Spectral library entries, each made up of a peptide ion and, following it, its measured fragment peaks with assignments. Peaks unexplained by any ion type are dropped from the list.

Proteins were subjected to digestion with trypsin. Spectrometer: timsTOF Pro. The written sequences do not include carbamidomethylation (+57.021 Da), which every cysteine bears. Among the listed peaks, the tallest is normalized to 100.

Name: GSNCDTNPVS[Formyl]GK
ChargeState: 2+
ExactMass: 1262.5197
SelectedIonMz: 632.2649
masses: [204.136, 259.101, 319.157, 419.140, 426.197, 497.267, 515.282, 517.136, 551.228, 560.239, 611.317, 618.176, 623.251, 629.326, 635.218, 712.362, 730.371, 731.235, 732.218, 845.399, 928.342, 988.393, 1005.443, 1119.491]
heights: [5, 6, 16, 9, 10, 9, 100, 8, 4, 10, 11, 14, 8, 36, 12, 4, 17, 5, 14, 44, 10, 4, 29, 7]
assignment: ["y2", "b3", "y3", "b4", "int NPVS[Formyl]", "y5-H2O", "y5", "b5-NH3", "y10-H2O++", "y10++", "y6-H2O", "b6-NH3", "precursor-H2O++", "y6", "b6", "y7-H2O", "y7", "b7-H2O", "b7-NH3", "y8", "b9-NH3", "y9-NH3", "y9", "y10"]
Confidence: very likely

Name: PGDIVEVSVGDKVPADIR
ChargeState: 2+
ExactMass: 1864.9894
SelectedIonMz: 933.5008
masses: [288.204, 355.194, 383.195, 385.224, 403.226, 535.298, 571.322, 593.289, 611.304, 653.361, 670.381, 710.372, 856.457, 878.459, 970.536, 1156.631, 1865.995]
heights: [23, 11, 8, 2, 3, 4, 12, 2, 4, 3, 3, 7, 3, 3, 13, 13, 100]
assignment: ["y2", "a4", "b4", "y3-H2O", "y3", "y10++", "y5", "b6-H2O", "b6", "y6-NH3", "y6", "b7", "y16++", "b9-H2O", "y9", "y11", "precursor"]
Confidence: near certain